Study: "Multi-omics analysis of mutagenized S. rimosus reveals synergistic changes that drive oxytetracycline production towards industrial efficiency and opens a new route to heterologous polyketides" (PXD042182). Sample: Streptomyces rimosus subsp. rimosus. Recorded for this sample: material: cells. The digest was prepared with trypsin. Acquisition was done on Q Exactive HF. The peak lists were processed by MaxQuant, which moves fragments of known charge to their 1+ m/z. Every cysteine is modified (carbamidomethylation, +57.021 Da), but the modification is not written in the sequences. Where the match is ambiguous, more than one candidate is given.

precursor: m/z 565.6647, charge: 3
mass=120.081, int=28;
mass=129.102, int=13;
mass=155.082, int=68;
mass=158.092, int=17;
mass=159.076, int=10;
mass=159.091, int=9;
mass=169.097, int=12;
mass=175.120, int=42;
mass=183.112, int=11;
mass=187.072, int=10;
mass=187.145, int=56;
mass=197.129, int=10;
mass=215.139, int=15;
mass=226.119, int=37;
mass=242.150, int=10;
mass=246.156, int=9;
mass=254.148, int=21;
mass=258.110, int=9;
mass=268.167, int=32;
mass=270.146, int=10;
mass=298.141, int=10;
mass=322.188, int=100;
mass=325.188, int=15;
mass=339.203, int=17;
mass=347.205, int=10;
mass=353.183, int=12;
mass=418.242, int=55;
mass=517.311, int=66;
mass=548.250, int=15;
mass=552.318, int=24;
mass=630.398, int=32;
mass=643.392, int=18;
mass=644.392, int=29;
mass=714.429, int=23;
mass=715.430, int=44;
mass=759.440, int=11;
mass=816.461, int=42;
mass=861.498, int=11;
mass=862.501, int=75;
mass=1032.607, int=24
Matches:
- TLPQLAAALGELVATAR - confident
Modifications: none
Monoisotopic mass: 1693.9727 Da
Precursor mass error: -0.2 ppm
Matched intensity: 52%
Backbone bonds with an ion: 9 of 16
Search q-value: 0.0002
Residues the ladder does not order: T1-L2, P3-L9
Peak assignments:
mass=120.081, int=28, assignment=?;
mass=129.102, int=13, assignment=?;
mass=155.082, int=68, assignment=?;
mass=158.092, int=17, assignment=y1-NH3+;
mass=159.076, int=10, assignment=int(GE-CO);
mass=159.091, int=9, assignment=?;
mass=169.097, int=12, assignment=?;
mass=175.120, int=42, assignment=y1+;
mass=183.112, int=11, assignment=?;
mass=187.072, int=10, assignment=int(GE);
mass=187.145, int=56, assignment=a2+;
mass=197.129, int=10, assignment=b2-H2O+;
mass=215.139, int=15, assignment=b2+;
mass=226.119, int=37, assignment=int(PQ);
mass=242.150, int=10, assignment=int(QL);
mass=246.156, int=9, assignment=y2+;
mass=254.148, int=21, assignment=?;
mass=258.110, int=9, assignment=?;
mass=268.167, int=32, assignment=?;
mass=270.146, int=10, assignment=?;
mass=298.141, int=10, assignment=?;
mass=322.188, int=100, assignment=?;
mass=325.188, int=15, assignment=?;
mass=339.203, int=17, assignment=int(LPQ);
mass=347.205, int=10, assignment=y3+;
mass=353.183, int=12, assignment=?;
mass=418.242, int=55, assignment=y4+;
mass=517.311, int=66, assignment=y5+;
mass=548.250, int=15, assignment=?;
mass=552.318, int=24, assignment=int(PQLAAA);
mass=630.398, int=32, assignment=y6+;
mass=643.392, int=18, assignment=?;
mass=644.392, int=29, assignment=?;
mass=714.429, int=23, assignment=?;
mass=715.430, int=44, assignment=?;
mass=759.440, int=11, assignment=y7+;
mass=816.461, int=42, assignment=y8+;
mass=861.498, int=11, assignment=?;
mass=862.501, int=75, assignment=b9-NH3+;
mass=1032.607, int=24, assignment=?